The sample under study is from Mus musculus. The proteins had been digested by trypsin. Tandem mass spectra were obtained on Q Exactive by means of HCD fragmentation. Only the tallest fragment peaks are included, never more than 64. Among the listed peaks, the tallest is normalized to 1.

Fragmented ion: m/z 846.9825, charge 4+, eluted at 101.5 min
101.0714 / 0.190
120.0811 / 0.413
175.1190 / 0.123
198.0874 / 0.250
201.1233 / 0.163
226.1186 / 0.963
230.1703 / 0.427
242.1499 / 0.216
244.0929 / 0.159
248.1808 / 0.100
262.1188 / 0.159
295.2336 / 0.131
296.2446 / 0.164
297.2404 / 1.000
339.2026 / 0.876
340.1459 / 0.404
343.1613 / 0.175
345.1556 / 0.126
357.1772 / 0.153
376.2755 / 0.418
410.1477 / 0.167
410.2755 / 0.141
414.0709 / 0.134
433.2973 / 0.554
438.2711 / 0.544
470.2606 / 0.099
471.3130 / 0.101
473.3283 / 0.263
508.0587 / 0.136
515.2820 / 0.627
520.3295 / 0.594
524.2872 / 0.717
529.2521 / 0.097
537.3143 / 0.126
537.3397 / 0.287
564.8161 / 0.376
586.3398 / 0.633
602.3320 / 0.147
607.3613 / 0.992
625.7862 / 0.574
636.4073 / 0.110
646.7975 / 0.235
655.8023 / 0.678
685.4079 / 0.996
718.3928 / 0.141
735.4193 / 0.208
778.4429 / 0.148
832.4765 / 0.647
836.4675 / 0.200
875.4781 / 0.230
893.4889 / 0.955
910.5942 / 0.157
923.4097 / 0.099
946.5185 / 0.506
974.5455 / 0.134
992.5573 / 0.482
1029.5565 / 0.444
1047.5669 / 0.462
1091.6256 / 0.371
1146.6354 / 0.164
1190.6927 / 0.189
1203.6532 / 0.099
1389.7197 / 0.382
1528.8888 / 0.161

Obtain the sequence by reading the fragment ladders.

The precursor m/z of 846.9825 at charge 4+ translates to a neutral mass of 3383.901 Da.

y series, C-terminal residue first, counted from water plus a proton (19.018):
y1 376.2755: +357.2577 = K(+229.16)
y2 433.2973: +57.0218 = G
y3 520.3295: +87.0322 = S
y4 607.3613: +87.0318 = S
y5 735.4193: +128.0580 = Q
y6 836.4675: +101.0482 = T
y7 893.4889: +57.0214 = G
y8 992.5573: +99.0684 = V
y9 1091.6256: +99.0683 = V
y10 1190.6927: +99.0671 = V
y ion 1528.8888: +338.1961 = residues not identified by this step
Step from the final y ion to the whole peptide (MH+): 1856.02 = residues not identified by this step

b ions in order from the N-terminus, measured from a proton (1.007):
b2 471.3130: +470.3057 = possibly L/I + Q, after taking off the terminal +229.16
b3 586.3398: +115.0268 = D
b4 685.4079: +99.0681 = V
b5 832.4765: +147.0686 = F
b6 946.5185: +114.0420 = N
b7 1047.5669: +101.0484 = T
b8 1146.6354: +99.0685 = V
b9 1203.6532: +57.0178 = G
b ion 1389.7197: +186.0665 = possibly W, or A + D, or E + G

Across the two ladders, b 1389.7197 to the complement of y 1528.8888: 467.31 = residues not identified by this step

Partial sequence: (470.3057 Da)DVFNTVG(186.0665 Da)(467.31 Da)(338.1961 Da)VVVGTQSSGK[+229.1629].

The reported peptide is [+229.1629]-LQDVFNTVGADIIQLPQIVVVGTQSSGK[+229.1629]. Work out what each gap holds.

[+229.1629]-LQ weighs 470.306, for the gap of 470.3057.
AD weighs 186.064, for the gap of 186.0665.
IIQL weighs 467.311, for the gap of 467.31.
PQI weighs 338.195, for the gap of 338.1961.
Its calculated mass is 3383.907 Da, and the precursor gives 3383.901.

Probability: 99%
Assignments:
  376.28 y1 +K[+229.1629]
  433.30 y2 +G
  520.33 y3 +S
  607.36 y4 +S
  735.42 y5 +Q
  836.47 y6 +T
  893.49 y7 +G
  992.56 y8 +V
  1091.63 y9 +V
  1190.69 y10 +V
  1528.89 y13 +PQI
  471.31 b2 +[+229.1629]-LQ
  586.34 b3 +D
  685.41 b4 +V
  832.48 b5 +F
  946.52 b6 +N
  1047.57 b7 +T
  1146.64 b8 +V
  1203.65 b9 +G
  1389.72 b11 +AD
  718.39 y5-NH3
  875.48 y7-H2O
  974.55 y8-H2O
  537.31 y9-H2O++
  1029.56 b7-H2O
  201.12 internal TV
  226.12 internal PQ
  242.15 internal IQ
  244.09 internal QD
  262.12 internal FN
  339.20 internal QLP
  343.16 internal QDV
  357.18 internal GADI
  438.27 internal PQIV
  470.26 internal DIIQ
  537.34 internal PQIVV
  636.41 internal PQIVVV
  101.07 Q immonium
  120.08 F immonium
  230.17 tag ion